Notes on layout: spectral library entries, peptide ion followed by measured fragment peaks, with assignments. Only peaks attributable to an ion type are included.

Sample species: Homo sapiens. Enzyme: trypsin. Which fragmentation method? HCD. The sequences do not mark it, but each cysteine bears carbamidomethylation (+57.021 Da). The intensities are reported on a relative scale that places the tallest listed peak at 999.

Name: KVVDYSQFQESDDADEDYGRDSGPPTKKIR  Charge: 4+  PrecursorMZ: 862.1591
[
101.071,258 = Imm-Q
120.081,999 = Imm-F
136.076,193 = Imm-Y
216.097,90 = int. SQ
276.135,229 = int. QF
327.239,196 = b3
420.274,84 = y7++
442.264,153 = b4
492.303,298 = y9++
605.329,258 = b5
692.360,91 = b6
737.912,488 = y13++
795.420,244 = y14++
820.422,623 = b7
859.942,401 = y15++
917.454,398 = y16++
952.976,601 = y17++
967.480,192 = b8
1010.488,402 = y18++
1067.999,378 = y19++
1095.527,87 = b9
1103.014,185 = y20-NH3++
1111.513,703 = y20++
1167.040,207 = y21-H2O++
1176.047,683 = y21++
1231.555,265 = y22-NH3++
1313.593,162 = y23++
]
Conf.: 99%